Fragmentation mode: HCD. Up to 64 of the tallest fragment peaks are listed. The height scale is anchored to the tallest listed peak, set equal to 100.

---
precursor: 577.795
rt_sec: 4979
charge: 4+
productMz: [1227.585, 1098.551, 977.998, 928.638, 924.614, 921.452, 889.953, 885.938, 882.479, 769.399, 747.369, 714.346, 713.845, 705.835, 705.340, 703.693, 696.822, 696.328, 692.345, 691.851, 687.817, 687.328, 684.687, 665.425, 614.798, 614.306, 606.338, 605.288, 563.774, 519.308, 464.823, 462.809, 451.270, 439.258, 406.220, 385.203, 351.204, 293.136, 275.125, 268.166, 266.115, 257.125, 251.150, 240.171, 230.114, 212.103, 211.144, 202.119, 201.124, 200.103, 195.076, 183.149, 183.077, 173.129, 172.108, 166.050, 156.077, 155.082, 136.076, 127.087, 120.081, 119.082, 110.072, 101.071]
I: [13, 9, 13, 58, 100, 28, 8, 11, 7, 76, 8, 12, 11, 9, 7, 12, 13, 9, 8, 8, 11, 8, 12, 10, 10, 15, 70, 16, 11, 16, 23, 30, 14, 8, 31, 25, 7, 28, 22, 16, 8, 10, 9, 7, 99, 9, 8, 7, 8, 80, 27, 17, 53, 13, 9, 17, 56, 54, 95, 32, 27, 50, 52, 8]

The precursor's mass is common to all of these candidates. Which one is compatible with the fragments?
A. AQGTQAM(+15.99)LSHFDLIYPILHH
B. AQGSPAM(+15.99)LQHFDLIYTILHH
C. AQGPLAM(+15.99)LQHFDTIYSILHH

The answer is C. b and y ions matched to peaks: 9 for A, 9 for B and 19 for C.

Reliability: near certain, 99%
Fragment matches:
* 156.08 = y1
* 293.14 = y2
* 406.22 = y3
* 136.08 = y3(3+)
* 519.31 = y4
* 606.34 = y5
* 769.40 = y6
* 385.20 = y6(2+)
* 882.48 = y7
* 1098.55 = y9
* 691.85 = y11(2+)
* 885.94 = y14(2+)
* 921.45 = y15(2+)
* 978.00 = y16(2+)
* 684.69 = y17(3+)
* 703.69 = y18(3+)
* 200.10 = b2
* 257.13 = b3
* 713.85 = b13(2+)
* 275.13 = y2-H2O
* 614.31 = y10-H2O(2+)
* 747.37 = y12-NH3(2+)
* 183.08 = b2-NH3
* 705.34 = b13-NH3(2+)
* 172.11 = a2
* 127.09 = GP-CO internal
* 155.08 = GP internal
* 173.13 = SI-CO internal
* 183.15 = PL-CO internal
* 201.12 = SI internal
* 211.14 = PL internal
* 251.15 = LH internal
* 268.17 = GPL internal
* 451.27 = SILH internal
* 101.07 = immonium Q
* 110.07 = immonium H
* 120.08 = immonium F
* 705.84 = b13-NH3(2+) M+1
* 714.35 = b13(2+) M+1